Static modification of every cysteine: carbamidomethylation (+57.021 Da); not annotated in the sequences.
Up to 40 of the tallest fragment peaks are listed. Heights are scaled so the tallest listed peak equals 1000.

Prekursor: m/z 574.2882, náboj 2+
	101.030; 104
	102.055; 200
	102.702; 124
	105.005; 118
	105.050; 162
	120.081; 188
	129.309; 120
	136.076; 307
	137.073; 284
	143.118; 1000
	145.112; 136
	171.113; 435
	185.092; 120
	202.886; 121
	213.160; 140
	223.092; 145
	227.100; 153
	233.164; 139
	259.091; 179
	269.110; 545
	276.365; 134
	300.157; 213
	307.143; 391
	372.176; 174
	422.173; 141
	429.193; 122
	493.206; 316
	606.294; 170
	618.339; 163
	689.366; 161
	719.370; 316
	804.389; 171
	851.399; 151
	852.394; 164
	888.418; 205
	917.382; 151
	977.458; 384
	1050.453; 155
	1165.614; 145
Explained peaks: 143.12 a2; 171.11 b2; 307.14 y2; 977.46 y8; 719.37 y6; 493.21 y4; 300.16 b3; 102.06 immonium E; 259.09 internal EE; 372.18 internal EEL; 606.29 y5; 422.17 y3; 429.19 b4
Top candidate: AVEELLADCK
Est. probability: 0.99
Modified residues: only the fixed ones
Formula: C48H82N12O18S
Calculated monoisotopic mass: 1146.5591 Da
Error: +2.4 ppm
Bonds covered: 7 of 9
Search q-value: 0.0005
Species: Physcomitrium patens
Observed mass: 1146.562 Da
Residues whose order the peaks leave open: A1-V2, C9-K10

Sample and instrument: The biological source of the sample is Physcomitrium patens. The sample: material: protonema; treatment: high light; time: 1 h; mixed genotypes: wild type background (plastid roGFP2 sensor line) and gr1 knockout. Proteolytic enzyme: trypsin. Instrument = Q Exactive; fragmentation = HCD.